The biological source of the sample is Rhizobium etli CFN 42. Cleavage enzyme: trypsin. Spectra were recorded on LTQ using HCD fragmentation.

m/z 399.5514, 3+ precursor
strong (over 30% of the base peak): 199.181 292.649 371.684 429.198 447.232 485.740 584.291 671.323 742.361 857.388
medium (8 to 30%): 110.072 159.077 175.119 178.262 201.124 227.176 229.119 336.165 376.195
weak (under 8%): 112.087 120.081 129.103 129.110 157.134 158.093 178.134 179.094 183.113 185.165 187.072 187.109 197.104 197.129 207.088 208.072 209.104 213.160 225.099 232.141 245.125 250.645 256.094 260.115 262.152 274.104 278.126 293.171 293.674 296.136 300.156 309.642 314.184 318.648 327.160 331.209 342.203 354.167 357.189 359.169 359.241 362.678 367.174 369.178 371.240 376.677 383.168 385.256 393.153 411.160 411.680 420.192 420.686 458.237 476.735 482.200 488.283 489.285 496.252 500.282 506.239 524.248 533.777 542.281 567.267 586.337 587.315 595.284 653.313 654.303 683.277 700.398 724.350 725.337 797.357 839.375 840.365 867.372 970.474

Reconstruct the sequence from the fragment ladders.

Precursor neutral mass is 1195.632 Da (m/z 399.5514, charge state 3+).

From the C-terminus, the y series, with water plus one proton (19.018) as its origin:
y1 175.119: +156.101 = R
y2 262.152: +87.033 = S
y3 376.195: +114.043 = N
y4 447.232: +71.037 = A
y5 584.291: +137.059 = H
y6 671.323: +87.032 = S
y7 742.361: +71.038 = A
y8 857.388: +115.027 = D
y9 970.474: +113.086 = L/I
What is left from the last y ion to MH+: 226.17 = a gap consistent with L/I + L/I

These singly charged ions give only part of the sequence: <226.17>LDASHANSR. Each L may be isoleucine.

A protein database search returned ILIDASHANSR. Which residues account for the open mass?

The gap of 226.17 is IL, calculated 226.168.
Total: 1195.631 Da calculated, 1195.632 Da from the precursor.

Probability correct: 99%
Identified fragments: imm(H) (110.072) | imm(R-17) (112.087) | y1-17 (158.093) | internal-AS (159.077) | y1 (175.119) | internal-DA (187.072) | internal-SH-28 (197.104) | a2 (199.181) | internal-ID-28 (201.124) | internal-SH-18 (207.088) | internal-HA (209.104) | internal-SH (225.099) | b2 (227.176) | internal-ID (229.119) | y2-17 (245.125) | internal-DAS-18 (256.094) | y2 (262.152) | internal-DAS (274.104) | internal-ASH-18 (278.126) | y5^2 (292.649) | internal-ASH (296.136) | internal-IDA (300.156) | y6-18^2 (327.160) | y6^2 (336.165) | internal-LID (342.203) | y3-17 (359.169) | y7-18^2 (362.678) | internal-ASHA (367.174) | y7^2 (371.684) | y3 (376.195) | internal-DASH (411.160) | y8-18^2 (420.192) | y8-17^2 (420.686) | y8^2 (429.198) | y4 (447.232) | y9-18^2 (476.735) | y9^2 (485.740) | y10^2 (542.281) | y5-17 (567.267) | y5 (584.291) | y6-18 (653.313) | y6-17 (654.303) | y6 (671.323) | y7-18 (724.350) | y7-17 (725.337) | y7 (742.361) | y8-18 (839.375) | y8-17 (840.365) | y8 (857.388) | y9 (970.474)